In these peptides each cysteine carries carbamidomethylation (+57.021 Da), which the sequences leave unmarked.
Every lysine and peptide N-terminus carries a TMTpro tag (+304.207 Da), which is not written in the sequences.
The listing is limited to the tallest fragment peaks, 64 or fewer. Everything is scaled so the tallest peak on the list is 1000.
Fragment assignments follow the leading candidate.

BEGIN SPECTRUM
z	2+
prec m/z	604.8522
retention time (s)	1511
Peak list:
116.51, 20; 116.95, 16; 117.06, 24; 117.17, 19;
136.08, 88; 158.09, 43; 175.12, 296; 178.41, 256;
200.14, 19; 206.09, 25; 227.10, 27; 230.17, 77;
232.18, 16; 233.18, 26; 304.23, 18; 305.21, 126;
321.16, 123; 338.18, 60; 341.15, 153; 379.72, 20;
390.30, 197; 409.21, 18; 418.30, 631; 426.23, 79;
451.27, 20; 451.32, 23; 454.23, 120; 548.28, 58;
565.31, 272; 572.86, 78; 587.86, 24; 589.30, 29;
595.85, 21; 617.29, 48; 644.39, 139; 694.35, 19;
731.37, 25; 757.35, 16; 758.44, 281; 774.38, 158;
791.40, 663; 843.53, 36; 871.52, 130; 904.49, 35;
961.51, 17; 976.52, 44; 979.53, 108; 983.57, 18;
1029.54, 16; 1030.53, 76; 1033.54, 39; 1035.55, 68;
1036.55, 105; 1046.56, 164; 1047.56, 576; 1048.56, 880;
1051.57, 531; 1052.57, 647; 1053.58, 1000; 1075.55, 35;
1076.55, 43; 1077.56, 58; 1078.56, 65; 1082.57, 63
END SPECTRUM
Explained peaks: immonium Y at 136.08, y1-NH3 at 158.09, y1 at 175.12, tag ion at 305.21, y2-NH3 at 321.16, y2 at 338.18, PEN internal at 341.15, a1 at 390.30, b1 at 418.30, y3 at 451.27, PENI internal at 454.23, y4-NH3 at 548.28, y4 at 565.31, precursor-H2O++ at 595.85, PENIY internal at 617.29, b3 at 644.39, y5 at 694.35, b4 at 758.44, y6-NH3 at 774.38, y6 at 791.40, a5 at 843.53, b5 at 871.52
Best candidate: IPENIYR
Certainty: confident
Molecular formula: C49[13C]7H90N12[15N]2O15 | Monoisotopic mass: 1207.6886 Da | Mass error: +1.1 ppm | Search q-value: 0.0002 | Protein match: Leucine-rich PPR motif-containing protein, mitochondrial (LRPPRC, P42704) | Location: 618-624 | Protein's organism: Homo sapiens | Order not shown by the fragments: none

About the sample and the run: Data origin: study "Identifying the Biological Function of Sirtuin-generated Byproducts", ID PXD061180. Organism(s): Homo sapiens. The sample: strain: HCT116; material: cell lysate; extract: soluble fraction after 48-58 °C heat gradient; multiplexed treatments: water control, O-acetyl-ADP-ribose, ADP-ribose, nicotinamide, NAD, AMP (1 mM each). Peptides were generated by digestion with trypsin. The peptide ions were fragmented by HCD; the mass spectrometer was Orbitrap Fusion Lumos.